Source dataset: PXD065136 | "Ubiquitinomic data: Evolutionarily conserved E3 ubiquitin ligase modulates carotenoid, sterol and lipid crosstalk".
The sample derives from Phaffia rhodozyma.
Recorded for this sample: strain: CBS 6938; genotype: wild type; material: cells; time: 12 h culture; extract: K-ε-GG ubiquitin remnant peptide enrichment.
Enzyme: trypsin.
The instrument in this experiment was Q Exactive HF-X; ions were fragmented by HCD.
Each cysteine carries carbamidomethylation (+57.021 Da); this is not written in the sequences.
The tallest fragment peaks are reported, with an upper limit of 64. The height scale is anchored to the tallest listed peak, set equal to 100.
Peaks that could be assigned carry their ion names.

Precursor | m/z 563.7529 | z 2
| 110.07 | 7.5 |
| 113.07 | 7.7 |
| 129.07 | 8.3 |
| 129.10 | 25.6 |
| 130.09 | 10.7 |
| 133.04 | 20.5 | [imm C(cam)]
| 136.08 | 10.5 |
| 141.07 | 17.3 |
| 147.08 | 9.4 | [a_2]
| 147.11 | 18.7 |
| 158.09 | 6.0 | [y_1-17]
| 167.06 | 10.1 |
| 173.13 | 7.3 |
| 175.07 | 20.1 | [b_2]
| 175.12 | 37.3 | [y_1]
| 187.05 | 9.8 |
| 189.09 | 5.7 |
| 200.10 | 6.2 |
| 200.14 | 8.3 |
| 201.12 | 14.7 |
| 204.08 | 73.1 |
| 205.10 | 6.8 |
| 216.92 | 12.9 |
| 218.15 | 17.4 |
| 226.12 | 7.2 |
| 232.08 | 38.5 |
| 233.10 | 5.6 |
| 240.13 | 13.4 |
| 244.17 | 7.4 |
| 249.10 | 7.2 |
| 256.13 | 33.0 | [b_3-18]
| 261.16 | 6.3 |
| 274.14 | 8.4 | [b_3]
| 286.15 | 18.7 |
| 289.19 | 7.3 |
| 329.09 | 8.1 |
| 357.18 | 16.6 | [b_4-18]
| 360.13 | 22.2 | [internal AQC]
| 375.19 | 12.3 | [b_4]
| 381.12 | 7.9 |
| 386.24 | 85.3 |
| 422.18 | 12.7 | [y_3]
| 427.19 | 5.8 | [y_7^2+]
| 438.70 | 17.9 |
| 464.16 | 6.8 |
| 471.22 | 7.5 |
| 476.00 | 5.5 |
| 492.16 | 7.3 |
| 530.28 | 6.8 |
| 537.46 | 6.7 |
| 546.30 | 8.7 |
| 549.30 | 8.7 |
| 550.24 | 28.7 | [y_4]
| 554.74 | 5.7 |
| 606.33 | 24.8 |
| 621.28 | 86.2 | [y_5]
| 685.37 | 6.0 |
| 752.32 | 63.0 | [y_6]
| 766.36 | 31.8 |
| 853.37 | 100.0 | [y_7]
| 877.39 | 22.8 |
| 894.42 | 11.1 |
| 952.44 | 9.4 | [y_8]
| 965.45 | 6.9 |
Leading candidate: SSVTMAQCSR (confidence 99%)
Modified residues: only the fixed ones
Elemental formula: C42H75N15O17S2
Precursor error: +0.5 ppm
Explained intensity: 42%
Protein: NADH-ubiquinone oxidoreductase 78 kDa subunit, mitochondrial (A0A0F7SNQ9)
Location: 714-723
Neutral mass: 1125.491 Da
Stretches of unproven order: C8-S9